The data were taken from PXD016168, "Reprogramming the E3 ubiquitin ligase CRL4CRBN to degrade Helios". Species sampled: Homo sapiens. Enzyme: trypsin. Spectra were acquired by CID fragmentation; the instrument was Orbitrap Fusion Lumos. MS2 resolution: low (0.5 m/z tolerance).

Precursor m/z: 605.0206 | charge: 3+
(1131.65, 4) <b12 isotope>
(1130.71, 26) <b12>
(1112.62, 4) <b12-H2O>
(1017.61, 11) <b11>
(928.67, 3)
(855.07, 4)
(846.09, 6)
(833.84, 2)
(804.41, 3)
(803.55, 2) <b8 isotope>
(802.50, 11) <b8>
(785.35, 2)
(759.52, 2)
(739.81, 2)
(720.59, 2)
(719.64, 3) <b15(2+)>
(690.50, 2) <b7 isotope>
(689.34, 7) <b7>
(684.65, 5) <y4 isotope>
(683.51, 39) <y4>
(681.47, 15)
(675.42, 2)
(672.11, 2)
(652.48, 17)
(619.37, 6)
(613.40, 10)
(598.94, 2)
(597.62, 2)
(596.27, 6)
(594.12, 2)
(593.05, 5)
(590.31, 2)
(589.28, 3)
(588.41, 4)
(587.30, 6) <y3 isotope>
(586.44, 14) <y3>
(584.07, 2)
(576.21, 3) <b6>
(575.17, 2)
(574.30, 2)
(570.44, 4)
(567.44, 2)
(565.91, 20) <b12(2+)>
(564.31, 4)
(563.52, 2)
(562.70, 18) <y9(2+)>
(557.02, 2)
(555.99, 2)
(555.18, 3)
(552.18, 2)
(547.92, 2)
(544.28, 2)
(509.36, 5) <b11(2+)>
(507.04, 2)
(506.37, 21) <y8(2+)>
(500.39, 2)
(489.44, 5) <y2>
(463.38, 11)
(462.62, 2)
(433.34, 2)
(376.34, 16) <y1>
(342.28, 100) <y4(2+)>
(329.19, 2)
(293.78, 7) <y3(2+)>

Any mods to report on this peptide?
Yes, the peptide bears a TMT 6/10/11-plex tag on K16.

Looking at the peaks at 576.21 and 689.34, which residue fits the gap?
Gap 113.13: leucine or isoleucine (L/I), residue mass 113.08.

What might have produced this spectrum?
ASTNAMLISAGLPPLK[TMT6plex] - 99%